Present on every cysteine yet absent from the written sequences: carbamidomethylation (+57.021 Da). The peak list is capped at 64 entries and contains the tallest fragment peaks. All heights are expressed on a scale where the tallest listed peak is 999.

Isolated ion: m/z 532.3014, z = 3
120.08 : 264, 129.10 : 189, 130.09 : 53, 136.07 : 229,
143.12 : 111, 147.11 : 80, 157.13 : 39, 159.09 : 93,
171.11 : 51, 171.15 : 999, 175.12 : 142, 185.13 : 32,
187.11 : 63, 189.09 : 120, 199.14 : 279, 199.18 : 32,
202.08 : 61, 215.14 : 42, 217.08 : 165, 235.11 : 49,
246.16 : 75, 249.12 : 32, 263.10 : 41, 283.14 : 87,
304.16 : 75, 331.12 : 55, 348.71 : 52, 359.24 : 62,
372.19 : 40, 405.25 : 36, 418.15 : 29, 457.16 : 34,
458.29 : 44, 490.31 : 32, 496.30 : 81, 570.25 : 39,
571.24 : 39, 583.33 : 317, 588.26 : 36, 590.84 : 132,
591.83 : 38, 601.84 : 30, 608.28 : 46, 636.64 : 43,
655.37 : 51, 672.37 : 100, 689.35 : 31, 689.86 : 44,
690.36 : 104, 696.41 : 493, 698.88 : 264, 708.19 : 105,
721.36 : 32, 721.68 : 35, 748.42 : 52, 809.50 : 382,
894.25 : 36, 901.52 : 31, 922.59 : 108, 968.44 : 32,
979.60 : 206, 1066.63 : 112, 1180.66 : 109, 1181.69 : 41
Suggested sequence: VVSENSGLILSHLAR (high, 99%)
Elemental formula: C69H119N21O22
Monoisotopic mass: 1593.8839 Da
Precursor error: -0.9 ppm
Matched intensity: 70%
Bond coverage: 14 of 14
Taxon: Caenorhabditis elegans
Neutral mass: 1593.882 Da
Peak annotations:
120.08 : 264 [?], 129.10 : 189 [?], 130.09 : 53 [?], 136.07 : 229 [?],
143.12 : 111 [internal-GL-CO], 147.11 : 80 [?], 157.13 : 39 [internal-LA-CO], 159.09 : 93 [?],
171.11 : 51 [internal-GL], 171.15 : 999 [a2], 175.12 : 142 [y1], 185.13 : 32 [internal-LA],
187.11 : 63 [internal-VS], 189.09 : 120 [internal-SE-CO], 199.14 : 279 [b2], 199.18 : 32 [?],
202.08 : 61 [internal-NS], 215.14 : 42 [?], 217.08 : 165 [internal-SE], 235.11 : 49 [?],
246.16 : 75 [y2], 249.12 : 32 [?], 263.10 : 41 [?], 283.14 : 87 [?],
304.16 : 75 [?], 331.12 : 55 [internal-SEN], 348.71 : 52 [y6^2+], 359.24 : 62 [y3],
372.19 : 40 [internal-NSGL], 405.25 : 36 [y7^2+], 418.15 : 29 [internal-SENS], 457.16 : 34 [?],
458.29 : 44 [?], 490.31 : 32 [y9^2+], 496.30 : 81 [y4], 570.25 : 39 [?],
571.24 : 39 [?], 583.33 : 317 [y5], 588.26 : 36 [?], 590.84 : 132 [y11^2+],
591.83 : 38 [?], 601.84 : 30 [?], 608.28 : 46 [?], 636.64 : 43 [?],
655.37 : 51 [y12^2+], 672.37 : 100 [?], 689.35 : 31 [?], 689.86 : 44 [y13-H2O^2+],
690.36 : 104 [y13-NH3^2+], 696.41 : 493 [y6], 698.88 : 264 [y13^2+], 708.19 : 105 [?],
721.36 : 32 [?], 721.68 : 35 [?], 748.42 : 52 [y14^2+], 809.50 : 382 [y7],
894.25 : 36 [?], 901.52 : 31 [?], 922.59 : 108 [y8], 968.44 : 32 [?],
979.60 : 206 [y9], 1066.63 : 112 [y10], 1180.66 : 109 [y11], 1181.69 : 41 [?]

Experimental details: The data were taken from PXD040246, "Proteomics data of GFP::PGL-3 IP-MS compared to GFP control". Sample species: Caenorhabditis elegans. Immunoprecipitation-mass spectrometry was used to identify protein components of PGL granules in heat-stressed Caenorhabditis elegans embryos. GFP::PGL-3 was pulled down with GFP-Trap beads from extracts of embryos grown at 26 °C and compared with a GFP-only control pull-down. Sample conditions: material: embryos; treatment: heat stress (26 °C); extract: GFP-Trap immunoprecipitation. Proteolysis: trypsin. For these measurements the instrument was Orbitrap Exploris 480 and fragmentation was done by HCD.